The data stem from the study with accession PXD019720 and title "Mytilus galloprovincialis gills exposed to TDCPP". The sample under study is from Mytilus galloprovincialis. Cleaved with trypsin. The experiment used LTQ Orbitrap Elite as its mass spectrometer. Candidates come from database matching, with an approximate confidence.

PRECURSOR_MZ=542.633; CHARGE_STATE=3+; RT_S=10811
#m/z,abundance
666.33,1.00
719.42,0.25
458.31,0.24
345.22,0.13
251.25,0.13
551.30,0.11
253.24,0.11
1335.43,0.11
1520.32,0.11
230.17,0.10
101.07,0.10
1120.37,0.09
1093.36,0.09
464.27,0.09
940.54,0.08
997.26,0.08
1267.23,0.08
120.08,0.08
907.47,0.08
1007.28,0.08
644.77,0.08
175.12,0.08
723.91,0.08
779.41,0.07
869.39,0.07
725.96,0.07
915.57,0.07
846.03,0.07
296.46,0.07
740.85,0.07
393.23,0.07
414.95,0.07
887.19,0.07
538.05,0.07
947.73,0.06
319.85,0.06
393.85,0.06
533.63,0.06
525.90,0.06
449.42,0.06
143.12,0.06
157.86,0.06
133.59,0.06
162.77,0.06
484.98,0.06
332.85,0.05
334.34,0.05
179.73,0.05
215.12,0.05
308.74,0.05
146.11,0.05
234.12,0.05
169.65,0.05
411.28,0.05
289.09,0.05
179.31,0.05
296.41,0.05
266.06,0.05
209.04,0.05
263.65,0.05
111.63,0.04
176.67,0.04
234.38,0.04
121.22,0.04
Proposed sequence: (+229.16)-YASDLQNFLGIR, 0.99
Modified residues: a TMT 6/10/11-plex tag on the N-terminus; Monoisotopic mass: 1624.8776 Da; Bonds covered: 9 of 11; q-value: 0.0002; Precursor neutral mass: 1624.877 Da; Order not fixed by the main ion series: N7-F8, G10-I11
Ion assignments: Q immonium at 101.07; F immonium at 120.08; y1 at 175.12; whole tag at 230.17; y3 at 345.22; b1 at 393.23; y4 at 458.31; b2 at 464.27; b3 at 551.30; b4 at 666.33; y6 at 719.42; b5 at 779.41; b6 at 907.47